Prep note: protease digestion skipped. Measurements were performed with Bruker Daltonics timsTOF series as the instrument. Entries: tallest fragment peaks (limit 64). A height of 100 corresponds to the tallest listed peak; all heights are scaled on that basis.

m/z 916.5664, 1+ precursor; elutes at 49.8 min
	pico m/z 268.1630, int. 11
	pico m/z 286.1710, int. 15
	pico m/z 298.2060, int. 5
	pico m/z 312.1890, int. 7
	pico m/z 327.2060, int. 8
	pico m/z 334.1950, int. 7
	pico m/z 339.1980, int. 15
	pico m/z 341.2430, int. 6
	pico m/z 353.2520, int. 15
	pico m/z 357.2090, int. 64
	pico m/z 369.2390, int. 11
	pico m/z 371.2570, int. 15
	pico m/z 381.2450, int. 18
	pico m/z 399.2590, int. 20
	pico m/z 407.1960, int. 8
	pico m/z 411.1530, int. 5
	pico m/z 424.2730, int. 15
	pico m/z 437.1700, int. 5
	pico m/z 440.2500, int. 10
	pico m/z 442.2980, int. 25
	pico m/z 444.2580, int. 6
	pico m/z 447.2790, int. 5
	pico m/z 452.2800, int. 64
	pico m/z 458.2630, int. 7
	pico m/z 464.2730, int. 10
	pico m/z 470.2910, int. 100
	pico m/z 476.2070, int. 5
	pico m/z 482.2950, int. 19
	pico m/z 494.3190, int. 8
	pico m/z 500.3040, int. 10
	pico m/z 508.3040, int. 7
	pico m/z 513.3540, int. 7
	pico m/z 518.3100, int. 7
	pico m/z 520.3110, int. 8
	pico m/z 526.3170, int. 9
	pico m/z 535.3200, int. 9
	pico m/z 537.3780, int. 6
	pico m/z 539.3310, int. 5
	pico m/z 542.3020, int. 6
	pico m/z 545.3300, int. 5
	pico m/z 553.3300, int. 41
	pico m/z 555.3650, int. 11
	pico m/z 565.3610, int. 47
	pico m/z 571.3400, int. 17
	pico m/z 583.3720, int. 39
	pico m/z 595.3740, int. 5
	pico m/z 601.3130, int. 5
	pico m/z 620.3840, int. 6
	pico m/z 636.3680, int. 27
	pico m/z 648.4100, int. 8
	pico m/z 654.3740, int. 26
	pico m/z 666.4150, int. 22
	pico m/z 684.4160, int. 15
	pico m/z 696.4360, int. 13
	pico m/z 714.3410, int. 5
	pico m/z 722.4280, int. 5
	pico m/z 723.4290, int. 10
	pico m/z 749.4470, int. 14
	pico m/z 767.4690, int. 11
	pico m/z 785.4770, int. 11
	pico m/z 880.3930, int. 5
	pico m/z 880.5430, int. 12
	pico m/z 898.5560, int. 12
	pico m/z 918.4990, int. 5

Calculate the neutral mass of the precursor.
That works out to 915.559 Da: (m/z − 1.00728) × 1.

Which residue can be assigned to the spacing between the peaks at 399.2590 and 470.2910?
They sit 71.0320 apart, and that matches alanine (A) (residue mass 71.0371).

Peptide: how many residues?
Its length is 9 residues.

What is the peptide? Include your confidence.
  IATLAITTL | 98%

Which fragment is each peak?
b(3): 286.1710
internal-LAI: 298.2060
y(3): 334.1950
internal-ATLA: 357.2090
a(4): 371.2570
b(4)-H2O: 381.2450
b(4): 399.2590
a(5): 442.2980
y(4): 447.2790
b(5)-H2O: 452.2800
b(5): 470.2910
y(5)-H2O: 500.3040
y(5): 518.3100
b(6)-H2O: 565.3610
b(6): 583.3720
b(7)-H2O: 666.4150
b(7): 684.4160
b(8)-H2O: 767.4690
b(8): 785.4770
p-H2O: 898.5560